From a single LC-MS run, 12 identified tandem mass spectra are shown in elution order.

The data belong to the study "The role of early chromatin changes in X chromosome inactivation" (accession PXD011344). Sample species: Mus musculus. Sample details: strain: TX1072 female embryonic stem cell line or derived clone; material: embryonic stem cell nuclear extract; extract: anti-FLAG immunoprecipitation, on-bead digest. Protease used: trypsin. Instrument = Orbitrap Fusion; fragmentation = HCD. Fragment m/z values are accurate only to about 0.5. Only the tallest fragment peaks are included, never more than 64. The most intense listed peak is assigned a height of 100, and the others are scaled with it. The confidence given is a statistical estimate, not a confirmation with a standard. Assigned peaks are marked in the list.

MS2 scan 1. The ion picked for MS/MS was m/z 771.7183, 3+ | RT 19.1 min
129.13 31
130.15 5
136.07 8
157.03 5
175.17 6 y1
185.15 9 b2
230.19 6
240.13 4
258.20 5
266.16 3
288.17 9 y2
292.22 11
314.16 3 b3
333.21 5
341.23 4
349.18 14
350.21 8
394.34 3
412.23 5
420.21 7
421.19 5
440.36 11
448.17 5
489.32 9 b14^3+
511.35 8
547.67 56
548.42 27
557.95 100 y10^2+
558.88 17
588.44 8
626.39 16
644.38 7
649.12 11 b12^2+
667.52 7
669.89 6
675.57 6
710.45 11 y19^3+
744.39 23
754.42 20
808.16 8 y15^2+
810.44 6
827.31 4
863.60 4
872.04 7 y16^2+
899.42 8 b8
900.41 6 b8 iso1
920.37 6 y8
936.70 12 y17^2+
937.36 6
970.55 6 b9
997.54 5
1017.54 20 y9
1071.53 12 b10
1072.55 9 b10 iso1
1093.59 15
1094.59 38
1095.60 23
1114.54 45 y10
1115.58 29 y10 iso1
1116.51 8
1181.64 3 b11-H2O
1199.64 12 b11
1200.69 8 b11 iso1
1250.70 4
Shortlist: {"LAEKEQAEATKPPAEACEELR": "99%"}
Intensity explained: 43%
Measured neutral mass: 2312.133 Da

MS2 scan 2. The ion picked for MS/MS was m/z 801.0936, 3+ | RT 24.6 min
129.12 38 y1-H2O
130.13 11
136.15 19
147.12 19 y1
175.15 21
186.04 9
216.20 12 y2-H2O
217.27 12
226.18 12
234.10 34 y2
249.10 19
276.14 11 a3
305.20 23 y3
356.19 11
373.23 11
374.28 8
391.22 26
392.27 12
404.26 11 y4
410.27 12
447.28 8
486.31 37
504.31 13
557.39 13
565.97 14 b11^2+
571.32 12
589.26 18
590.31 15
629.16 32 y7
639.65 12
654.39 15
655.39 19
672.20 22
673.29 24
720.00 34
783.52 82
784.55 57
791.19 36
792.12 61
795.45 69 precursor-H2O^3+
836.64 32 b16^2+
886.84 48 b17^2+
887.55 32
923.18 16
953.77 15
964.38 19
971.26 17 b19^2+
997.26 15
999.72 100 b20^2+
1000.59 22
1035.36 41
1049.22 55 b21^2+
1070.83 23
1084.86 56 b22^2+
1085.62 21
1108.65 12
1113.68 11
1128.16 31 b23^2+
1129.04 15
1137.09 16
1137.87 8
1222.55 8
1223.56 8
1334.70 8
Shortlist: {"SESVRSPGSSRTEVLVTPAGVASK": "90%"}
Intensity explained: 39%
Measured neutral mass: 2400.259 Da

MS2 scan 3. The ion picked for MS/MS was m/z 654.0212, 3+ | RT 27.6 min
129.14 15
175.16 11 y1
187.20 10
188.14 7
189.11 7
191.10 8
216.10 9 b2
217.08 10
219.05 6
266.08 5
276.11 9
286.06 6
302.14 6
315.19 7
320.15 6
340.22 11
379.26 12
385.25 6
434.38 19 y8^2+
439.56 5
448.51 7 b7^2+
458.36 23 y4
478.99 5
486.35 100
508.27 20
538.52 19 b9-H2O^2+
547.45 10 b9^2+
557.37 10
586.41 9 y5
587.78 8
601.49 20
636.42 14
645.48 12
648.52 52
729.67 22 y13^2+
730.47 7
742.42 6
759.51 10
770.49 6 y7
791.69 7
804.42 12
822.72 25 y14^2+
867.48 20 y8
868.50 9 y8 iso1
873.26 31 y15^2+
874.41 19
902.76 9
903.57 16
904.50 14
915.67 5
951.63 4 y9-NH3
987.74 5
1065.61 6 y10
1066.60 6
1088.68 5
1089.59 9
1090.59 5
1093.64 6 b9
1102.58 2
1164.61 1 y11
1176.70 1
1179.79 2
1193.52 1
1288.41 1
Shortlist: {"NTTWHRVPTPALQPVSR": "99%"}
Intensity explained: 31%
Measured neutral mass: 1959.042 Da

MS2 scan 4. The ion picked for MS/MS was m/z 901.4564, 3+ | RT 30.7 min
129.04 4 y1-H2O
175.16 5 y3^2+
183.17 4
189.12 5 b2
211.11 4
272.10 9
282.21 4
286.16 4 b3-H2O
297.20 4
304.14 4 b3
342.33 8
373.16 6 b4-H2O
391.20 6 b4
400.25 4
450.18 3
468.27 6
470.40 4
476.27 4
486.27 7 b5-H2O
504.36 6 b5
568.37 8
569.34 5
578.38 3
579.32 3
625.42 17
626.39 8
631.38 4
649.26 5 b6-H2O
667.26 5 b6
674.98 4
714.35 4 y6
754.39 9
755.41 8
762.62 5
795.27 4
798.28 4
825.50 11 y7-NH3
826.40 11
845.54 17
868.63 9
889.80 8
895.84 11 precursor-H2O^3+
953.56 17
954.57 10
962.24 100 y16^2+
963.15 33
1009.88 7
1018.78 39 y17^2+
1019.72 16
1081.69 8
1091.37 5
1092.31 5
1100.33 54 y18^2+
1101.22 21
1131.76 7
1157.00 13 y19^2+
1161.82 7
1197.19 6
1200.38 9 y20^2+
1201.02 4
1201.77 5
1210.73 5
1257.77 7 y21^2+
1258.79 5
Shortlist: {"TSDSLYLPTIERPHLHQHVEDSK": "90%"}
Intensity explained: 47%
Measured neutral mass: 2701.347 Da

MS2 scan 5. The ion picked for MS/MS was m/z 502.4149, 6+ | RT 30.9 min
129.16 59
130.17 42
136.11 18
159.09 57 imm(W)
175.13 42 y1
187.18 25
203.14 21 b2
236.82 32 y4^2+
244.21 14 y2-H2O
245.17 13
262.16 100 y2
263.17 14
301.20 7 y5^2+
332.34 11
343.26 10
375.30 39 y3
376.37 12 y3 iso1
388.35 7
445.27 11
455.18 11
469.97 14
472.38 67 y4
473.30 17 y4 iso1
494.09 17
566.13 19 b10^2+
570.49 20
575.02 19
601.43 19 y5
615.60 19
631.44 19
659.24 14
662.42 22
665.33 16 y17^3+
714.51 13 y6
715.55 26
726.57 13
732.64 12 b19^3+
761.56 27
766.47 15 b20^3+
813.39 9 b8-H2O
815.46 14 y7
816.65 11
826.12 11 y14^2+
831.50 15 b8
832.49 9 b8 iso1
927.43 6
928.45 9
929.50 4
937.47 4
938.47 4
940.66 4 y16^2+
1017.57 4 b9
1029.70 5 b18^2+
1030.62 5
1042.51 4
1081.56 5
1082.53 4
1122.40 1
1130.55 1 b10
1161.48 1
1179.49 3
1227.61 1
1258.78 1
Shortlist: {"TTLKGDQSWITKHDDSEDHTIEPLSR": "99%"}
Intensity explained: 54%
Measured neutral mass: 3008.446 Da

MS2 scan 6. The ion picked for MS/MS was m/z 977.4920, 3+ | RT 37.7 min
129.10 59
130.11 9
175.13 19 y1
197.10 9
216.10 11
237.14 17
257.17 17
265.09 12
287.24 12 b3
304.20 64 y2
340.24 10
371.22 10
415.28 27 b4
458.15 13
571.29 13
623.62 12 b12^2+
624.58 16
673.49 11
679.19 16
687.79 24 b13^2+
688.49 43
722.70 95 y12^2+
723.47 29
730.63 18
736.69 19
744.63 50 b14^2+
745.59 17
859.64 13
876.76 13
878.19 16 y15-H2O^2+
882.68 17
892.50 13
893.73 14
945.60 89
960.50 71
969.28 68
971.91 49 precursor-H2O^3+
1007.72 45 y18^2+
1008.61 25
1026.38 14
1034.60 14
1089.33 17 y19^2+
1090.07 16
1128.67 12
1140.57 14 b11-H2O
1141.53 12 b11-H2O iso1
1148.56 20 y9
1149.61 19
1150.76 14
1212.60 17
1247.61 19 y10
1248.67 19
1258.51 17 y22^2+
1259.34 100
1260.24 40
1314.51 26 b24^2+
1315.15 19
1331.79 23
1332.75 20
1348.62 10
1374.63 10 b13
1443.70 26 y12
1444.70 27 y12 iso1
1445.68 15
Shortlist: {"ASKKPELYPSGSEIPVVEDEEKVDER": "90%"}
Intensity explained: 37%
Measured neutral mass: 2929.454 Da

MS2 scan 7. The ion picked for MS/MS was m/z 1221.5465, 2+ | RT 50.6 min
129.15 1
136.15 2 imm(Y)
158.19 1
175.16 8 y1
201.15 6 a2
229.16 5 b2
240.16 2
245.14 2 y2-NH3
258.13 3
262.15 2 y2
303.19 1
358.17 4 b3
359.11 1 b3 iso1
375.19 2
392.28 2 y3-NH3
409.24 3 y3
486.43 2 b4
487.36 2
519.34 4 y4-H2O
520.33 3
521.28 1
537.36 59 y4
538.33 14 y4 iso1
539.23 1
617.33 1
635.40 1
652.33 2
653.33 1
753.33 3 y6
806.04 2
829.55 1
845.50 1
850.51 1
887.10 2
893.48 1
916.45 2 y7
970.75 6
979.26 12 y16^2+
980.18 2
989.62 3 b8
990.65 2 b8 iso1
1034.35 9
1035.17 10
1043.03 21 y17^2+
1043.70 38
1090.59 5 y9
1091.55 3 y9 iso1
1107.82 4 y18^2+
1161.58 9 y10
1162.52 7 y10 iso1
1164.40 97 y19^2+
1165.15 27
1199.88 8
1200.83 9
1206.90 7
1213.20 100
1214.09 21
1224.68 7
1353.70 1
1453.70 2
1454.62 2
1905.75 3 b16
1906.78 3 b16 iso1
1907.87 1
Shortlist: {"DLEQPSYRYEASSYTDQFSR": "99%"}
Intensity explained: 50%
Measured neutral mass: 2441.078 Da

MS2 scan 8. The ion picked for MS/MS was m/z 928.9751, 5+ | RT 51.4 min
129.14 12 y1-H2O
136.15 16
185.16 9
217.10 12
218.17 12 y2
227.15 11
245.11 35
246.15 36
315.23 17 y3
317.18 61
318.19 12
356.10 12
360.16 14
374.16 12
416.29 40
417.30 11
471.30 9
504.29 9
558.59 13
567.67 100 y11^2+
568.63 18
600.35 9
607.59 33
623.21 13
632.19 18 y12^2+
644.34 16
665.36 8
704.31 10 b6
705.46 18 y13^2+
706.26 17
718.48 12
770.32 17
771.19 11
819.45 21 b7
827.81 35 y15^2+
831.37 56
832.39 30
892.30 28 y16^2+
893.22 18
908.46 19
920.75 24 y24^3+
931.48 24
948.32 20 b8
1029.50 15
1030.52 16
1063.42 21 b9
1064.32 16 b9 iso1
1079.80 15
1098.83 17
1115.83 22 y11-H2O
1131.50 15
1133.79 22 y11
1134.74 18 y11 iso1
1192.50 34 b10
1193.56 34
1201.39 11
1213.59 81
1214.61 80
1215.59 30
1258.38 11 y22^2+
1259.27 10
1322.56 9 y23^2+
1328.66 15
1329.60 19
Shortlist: {"KEDSDEDEDEEDEDDSDEDEDDEEEDEFEPPIVKGVKPAK": "90%"}
Intensity explained: 32%
Measured neutral mass: 4639.839 Da

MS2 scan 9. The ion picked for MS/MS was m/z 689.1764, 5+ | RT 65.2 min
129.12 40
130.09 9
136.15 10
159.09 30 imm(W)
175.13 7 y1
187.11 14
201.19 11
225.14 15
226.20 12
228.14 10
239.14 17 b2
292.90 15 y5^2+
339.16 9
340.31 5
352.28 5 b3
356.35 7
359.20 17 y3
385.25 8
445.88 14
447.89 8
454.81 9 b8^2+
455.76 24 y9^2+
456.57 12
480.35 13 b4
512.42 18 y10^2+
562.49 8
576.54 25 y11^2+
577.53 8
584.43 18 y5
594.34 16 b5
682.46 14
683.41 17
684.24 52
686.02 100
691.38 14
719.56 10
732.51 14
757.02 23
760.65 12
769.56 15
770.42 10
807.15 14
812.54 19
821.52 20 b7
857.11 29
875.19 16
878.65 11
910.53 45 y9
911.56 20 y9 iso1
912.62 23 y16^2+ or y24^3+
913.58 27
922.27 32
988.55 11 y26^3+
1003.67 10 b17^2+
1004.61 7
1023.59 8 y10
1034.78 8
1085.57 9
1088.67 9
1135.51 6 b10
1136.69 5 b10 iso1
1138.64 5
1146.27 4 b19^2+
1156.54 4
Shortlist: {"HTLQNINSVQLKELEEEWVKLPTGAPKPSR": "99%"}
Intensity explained: 35%
Measured neutral mass: 3440.846 Da

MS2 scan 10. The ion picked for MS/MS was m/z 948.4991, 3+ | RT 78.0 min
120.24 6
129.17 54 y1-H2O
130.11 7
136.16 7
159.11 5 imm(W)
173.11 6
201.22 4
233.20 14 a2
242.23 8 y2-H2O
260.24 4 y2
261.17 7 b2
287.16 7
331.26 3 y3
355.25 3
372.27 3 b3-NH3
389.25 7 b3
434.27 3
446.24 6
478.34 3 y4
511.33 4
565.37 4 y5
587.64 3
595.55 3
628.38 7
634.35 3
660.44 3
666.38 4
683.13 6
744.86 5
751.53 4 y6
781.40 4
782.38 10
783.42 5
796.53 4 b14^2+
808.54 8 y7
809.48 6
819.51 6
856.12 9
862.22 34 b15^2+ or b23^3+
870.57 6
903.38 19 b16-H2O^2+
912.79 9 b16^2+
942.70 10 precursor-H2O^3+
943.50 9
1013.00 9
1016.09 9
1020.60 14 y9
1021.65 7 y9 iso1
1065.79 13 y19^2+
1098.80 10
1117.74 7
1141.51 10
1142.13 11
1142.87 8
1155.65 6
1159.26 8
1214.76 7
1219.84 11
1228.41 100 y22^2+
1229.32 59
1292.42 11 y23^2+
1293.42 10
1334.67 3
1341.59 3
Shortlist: {"FLKPVELRLPHCASMTPDGWSFALK": "99%"}
Intensity explained: 52%
Measured neutral mass: 2842.475 Da

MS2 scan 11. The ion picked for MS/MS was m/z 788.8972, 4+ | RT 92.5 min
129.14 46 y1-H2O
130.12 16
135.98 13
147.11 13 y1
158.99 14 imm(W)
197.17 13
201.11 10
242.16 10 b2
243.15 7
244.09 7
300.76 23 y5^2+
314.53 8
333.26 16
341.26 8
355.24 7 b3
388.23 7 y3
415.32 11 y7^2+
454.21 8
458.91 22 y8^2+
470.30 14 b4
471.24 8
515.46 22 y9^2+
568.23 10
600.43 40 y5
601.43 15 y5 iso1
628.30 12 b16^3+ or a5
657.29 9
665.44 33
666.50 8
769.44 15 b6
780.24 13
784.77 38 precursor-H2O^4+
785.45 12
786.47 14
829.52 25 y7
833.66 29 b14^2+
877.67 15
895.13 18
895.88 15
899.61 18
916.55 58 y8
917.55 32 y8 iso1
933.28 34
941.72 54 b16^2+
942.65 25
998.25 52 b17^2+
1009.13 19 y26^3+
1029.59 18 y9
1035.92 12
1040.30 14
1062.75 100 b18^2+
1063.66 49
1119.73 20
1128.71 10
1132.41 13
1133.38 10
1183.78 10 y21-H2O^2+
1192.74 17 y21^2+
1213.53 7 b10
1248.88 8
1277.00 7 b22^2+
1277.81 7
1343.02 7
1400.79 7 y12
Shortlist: {"KLIDWLEDAESHLDSELEISNDPDKIK": "99%"}
Intensity explained: 60%
Measured neutral mass: 3151.560 Da

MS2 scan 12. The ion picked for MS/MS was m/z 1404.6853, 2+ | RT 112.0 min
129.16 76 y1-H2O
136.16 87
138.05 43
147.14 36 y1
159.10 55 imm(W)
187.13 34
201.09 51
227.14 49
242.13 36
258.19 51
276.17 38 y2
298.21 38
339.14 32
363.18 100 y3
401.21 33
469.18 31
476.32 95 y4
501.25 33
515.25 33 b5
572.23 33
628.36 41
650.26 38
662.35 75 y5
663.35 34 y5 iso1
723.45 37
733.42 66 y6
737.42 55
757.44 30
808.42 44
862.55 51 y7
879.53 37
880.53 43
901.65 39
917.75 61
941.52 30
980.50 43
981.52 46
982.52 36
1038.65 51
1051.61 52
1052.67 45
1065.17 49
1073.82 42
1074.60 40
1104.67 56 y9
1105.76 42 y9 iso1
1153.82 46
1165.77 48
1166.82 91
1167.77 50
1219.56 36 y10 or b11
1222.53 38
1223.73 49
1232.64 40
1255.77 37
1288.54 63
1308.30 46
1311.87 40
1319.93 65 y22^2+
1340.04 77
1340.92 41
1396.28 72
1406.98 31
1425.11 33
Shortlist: {"LGESQTLQQFSRDVDEIEAWISEK": "99%"}
Intensity explained: 28%
Measured neutral mass: 2807.356 Da